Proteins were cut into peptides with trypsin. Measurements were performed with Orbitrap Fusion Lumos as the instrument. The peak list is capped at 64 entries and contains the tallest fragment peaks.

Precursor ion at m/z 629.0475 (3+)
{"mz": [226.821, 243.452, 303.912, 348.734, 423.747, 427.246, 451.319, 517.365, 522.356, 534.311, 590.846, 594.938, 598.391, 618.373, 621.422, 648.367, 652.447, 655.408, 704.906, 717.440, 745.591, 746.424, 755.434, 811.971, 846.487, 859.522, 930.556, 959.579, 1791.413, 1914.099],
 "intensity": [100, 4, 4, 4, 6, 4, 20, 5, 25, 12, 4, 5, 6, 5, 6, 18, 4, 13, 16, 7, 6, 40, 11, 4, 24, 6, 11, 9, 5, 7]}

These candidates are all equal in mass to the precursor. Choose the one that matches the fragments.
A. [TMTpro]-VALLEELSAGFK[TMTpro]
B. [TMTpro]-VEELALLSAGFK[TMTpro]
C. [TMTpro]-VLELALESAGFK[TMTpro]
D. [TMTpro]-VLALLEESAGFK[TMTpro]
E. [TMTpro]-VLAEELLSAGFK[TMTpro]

It's E: [TMTpro]-VLAEELLSAGFK[TMTpro].

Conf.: 99%
Labelled peaks: y1 451.319, y2 598.391, y3 655.408, b2 517.365, b4 717.440, b5 846.487, b6 959.579
Further peaks fit a co-eluting peptide: [TMTpro]-VVDQLAHIDLTLAQAVAK[TMTpro] (4+), giving y2 522.356, b3 618.373, y3 621.422, b5 859.522, b6 930.556